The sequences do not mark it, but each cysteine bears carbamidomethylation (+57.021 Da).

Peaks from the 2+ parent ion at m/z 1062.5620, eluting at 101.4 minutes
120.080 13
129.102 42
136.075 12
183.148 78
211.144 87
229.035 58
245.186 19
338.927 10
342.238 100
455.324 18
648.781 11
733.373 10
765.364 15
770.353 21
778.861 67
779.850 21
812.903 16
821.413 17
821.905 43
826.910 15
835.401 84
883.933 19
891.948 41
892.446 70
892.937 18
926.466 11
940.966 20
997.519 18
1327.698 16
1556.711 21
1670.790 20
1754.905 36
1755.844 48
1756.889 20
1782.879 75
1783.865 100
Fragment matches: y2 245.186 | y3 342.238 | y4 455.324 | b13 1556.711 | b13++ 778.861 | b14++ 835.401 | b15 1782.879 | b15++ 891.948 | b13-NH3++ 770.353 | imm F 120.080 | b15++ M+1 892.446
Sequences that fit:
1) KTNFFGTRDVCTELLPLI - 0.60
Observed mass: 2123.109 Da

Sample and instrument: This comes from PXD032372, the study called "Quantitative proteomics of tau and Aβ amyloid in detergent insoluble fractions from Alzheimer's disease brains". The sample derives from Homo sapiens. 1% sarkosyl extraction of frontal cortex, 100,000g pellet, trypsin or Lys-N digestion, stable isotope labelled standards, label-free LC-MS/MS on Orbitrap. Digested with Lys-N. The measurements used Orbitrap Eclipse as the mass spectrometer and HCD for fragmentation.